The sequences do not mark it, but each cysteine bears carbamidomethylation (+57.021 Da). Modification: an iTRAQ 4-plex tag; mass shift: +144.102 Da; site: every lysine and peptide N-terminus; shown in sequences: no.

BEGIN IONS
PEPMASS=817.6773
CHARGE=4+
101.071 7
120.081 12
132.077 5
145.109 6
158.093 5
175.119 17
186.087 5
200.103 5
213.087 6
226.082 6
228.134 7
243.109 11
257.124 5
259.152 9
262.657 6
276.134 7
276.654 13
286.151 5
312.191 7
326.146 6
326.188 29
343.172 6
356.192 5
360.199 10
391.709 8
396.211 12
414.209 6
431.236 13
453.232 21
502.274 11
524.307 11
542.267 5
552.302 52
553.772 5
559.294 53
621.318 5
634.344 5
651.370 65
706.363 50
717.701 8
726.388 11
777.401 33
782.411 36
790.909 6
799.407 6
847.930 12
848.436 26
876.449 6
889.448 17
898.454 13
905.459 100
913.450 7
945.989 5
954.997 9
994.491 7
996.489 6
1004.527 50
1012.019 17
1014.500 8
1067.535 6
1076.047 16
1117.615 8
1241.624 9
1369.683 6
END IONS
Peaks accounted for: 175.12: y1, 360.20: y3, 431.24: y4, 502.27: y5, 559.29: y6, 706.36: y7, 777.40: y8, 848.44: y9, 905.46: y10, 1004.53: y11, 1117.62: y12, 259.15: b1, 396.21: b2, 453.23: b3, 552.30: b4, 276.65: b4++, 651.37: b5, 326.19: b5++, 782.41: b6, 391.71: b6++, 994.49: b8, 726.39: b11++, 790.91: b12++, 847.93: b13++, 898.45: b14++, 955.00: b15++, 1012.02: b16++, 1076.05: b17++, 717.70: b17+++, 158.09: y1-NH3, 286.15: y2-NH3, 343.17: y3-NH3, 414.21: y4-NH3, 542.27: y6-NH3, 634.34: b5-NH3, 889.45: b14-H2O++, 945.99: b15-H2O++, 1067.54: b17-NH3++, 524.31: a4, 186.09: internal-AN, 200.10: internal-GAA, 213.09: internal-PD, 228.13: internal-LN, 243.11: internal-NQ, 257.12: internal-AGQ, 276.13: internal-AFG, 356.19: internal-LNQ, 799.41: internal-PDANKE, 101.07: Imm-Q, 120.08: Imm-F, 145.11: cleaved tag
Sequence: NHGVVMPDANKENTLNQLVGAAFGAAGQR
How sure: confident, 99%
Lower-ranked matches: none close
PTMs: only the fixed ones
Backbone bonds with an ion: 24 of 28
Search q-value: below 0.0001
Protein's organism: Mus musculus
Precursor neutral mass: 3266.680 Da
Stretches of unproven order: P7-D8, A9-K11, G27-Q28

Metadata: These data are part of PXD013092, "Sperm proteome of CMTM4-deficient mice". Sample source (organism): Mus musculus. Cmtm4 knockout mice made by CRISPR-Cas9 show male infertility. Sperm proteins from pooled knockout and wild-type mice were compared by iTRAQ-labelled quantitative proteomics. The sample: material: sperm; itraq mix: Cmtm4 knockout and wild type. Proteins were cut into peptides with trypsin. Instrument | Q Exactive.